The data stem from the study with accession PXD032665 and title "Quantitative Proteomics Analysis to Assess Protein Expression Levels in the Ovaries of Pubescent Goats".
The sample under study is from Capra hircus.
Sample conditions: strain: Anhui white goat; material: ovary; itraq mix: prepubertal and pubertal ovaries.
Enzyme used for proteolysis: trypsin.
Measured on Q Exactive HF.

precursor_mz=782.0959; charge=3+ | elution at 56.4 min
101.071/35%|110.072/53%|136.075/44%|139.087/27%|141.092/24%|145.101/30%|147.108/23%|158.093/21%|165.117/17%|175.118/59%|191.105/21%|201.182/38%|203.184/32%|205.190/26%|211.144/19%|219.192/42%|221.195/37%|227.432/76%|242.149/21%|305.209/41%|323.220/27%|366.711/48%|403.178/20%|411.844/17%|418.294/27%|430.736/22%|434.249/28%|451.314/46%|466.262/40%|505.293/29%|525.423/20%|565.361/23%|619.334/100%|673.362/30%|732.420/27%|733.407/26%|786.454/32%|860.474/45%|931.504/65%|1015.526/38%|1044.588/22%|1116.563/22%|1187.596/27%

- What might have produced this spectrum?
  * [+304.2054]-EANLQALIATGGDINAAIER [0.99]

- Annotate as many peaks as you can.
  101.071 imm Q, 158.093 y1-NH3+, 175.118 y1+, 434.249 b1+, 505.293 b2+, 619.334 b3+, 673.362 y6+, 732.420 b4+, 786.454 y7+, 860.474 b5+, 931.504 b6+, 1015.526 y10+, 1044.588 b7+, 1116.563 y11+, 1187.596 y12+

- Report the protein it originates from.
  Ubiquilin-4 (UBQLN4, A0A452EPG3), residues 575 to 594 (other genes whose proteins hold it: 2).

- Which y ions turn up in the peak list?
  y1, y6, y7, y10, y11 and y12.